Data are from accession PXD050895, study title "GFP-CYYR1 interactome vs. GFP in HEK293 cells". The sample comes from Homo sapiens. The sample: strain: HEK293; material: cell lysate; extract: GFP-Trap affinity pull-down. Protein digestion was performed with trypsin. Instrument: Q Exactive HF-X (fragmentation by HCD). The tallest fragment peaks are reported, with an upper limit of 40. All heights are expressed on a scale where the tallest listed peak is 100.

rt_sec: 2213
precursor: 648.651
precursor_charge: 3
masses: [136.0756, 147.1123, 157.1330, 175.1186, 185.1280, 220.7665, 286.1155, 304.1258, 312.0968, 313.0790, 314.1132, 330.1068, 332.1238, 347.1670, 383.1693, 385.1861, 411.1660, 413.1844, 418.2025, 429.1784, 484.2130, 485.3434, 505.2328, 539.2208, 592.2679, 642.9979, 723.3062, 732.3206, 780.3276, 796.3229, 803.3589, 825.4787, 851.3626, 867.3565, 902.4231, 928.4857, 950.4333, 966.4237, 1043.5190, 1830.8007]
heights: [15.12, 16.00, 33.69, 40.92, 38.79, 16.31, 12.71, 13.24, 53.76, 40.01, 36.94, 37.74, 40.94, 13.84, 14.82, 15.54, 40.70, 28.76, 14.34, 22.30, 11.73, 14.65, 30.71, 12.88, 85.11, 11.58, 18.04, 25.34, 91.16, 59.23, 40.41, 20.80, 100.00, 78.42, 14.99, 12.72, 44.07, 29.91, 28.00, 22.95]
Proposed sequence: IAAESSENVDCPENPKIK
Confidence: 90%
Modifications: none | Molecular formula: C81H134N22O31S | Theoretical neutral mass: 1942.9306 Da | Backbone bonds with an ion: 6 of 17 | Protein match: Leucine-rich repeat flightless-interacting protein 1 (LRRFIP1, Q32MZ4) | Organism: Homo sapiens
Fragment annotation:
185.1280 → b2
157.1330 → a2
1043.5190 → y9
825.4787 → y7
147.1123 → y1
485.3434 → y4
928.4857 → y8